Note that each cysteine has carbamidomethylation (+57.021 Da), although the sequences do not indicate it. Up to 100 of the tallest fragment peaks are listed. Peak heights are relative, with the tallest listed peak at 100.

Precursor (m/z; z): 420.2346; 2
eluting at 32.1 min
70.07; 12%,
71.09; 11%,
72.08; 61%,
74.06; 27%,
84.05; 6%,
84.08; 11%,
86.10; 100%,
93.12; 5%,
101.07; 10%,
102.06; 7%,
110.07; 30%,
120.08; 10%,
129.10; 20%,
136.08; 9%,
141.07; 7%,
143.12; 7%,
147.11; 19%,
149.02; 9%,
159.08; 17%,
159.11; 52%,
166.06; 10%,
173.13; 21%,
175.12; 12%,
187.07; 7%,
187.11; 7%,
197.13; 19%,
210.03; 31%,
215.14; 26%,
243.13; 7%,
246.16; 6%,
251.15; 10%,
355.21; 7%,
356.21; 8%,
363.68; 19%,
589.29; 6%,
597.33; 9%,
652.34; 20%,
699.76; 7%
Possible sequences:
* EILEAHK (confidence 60%)
Measured neutral mass: 838.455 Da
Fragment assignments: 86.10: imm L/I, 110.07: imm H, 215.14: a2, 129.10: y1-H2O, 147.11: y1, 84.08: imm K-NH3, 597.33: y5, 356.21: b3, 243.13: b2, 355.21: y3, 102.06: a1, 84.05: imm E-H2O

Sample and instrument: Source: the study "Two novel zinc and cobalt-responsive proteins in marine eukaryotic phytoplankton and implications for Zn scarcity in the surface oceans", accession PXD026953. Experimental condition: organism: Thalassiosira pseudonana; strain: CCMP1335; material: whole cells; treatment: zinc added (no cobalt); time: log phase; medium: EDTA-buffered trace metal seawater medium. The digestion used trypsin. Source instrument: Q Exactive.